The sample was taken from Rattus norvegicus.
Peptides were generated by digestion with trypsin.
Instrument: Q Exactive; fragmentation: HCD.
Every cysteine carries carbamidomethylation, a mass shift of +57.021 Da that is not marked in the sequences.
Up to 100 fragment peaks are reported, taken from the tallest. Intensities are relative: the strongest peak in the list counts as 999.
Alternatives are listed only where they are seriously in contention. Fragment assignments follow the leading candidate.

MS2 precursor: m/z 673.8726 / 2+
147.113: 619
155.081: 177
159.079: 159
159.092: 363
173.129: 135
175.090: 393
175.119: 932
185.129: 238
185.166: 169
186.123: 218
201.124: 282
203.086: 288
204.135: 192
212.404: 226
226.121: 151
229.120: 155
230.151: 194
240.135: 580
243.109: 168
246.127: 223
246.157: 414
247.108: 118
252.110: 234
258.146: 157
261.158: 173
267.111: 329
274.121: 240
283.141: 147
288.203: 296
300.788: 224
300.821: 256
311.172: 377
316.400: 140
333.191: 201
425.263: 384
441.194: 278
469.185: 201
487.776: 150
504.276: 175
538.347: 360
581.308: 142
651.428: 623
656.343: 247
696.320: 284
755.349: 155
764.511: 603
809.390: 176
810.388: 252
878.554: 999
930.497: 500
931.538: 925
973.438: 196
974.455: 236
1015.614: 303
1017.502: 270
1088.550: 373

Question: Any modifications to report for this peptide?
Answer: No modification to report.

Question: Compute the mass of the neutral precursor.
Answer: Take the m/z, subtract 1.00728, multiply what remains by 2, and you get 1345.731 Da.

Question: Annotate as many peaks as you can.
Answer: 878.554 (y7+); 175.119 (y1+); 651.428 (y5+); 764.511 (y6+); 175.090 (a2+); 425.263 (y3+); 538.347 (y4+); 1015.614 (y8+); 288.203 (y2+); 203.086 (b2+); 696.320 (b6+); 441.194 (a4+); 469.185 (b4+); 809.390 (b7+)

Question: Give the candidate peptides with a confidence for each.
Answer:
#1 MAEHNLLLHLR | near certain

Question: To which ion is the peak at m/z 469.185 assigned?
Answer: The peak at m/z 469.185 belongs to b4+, i.e. the first 4 residues (MAEH), charge 1+.

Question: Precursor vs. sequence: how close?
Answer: Expected m/z 673.8717; deviation +1.3 ppm.

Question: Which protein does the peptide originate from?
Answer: Endoribonuclease LACTB2 (Lactb2, Q561R9), residues 256 to 266.

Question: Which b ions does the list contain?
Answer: b2, b4, b6 and b7.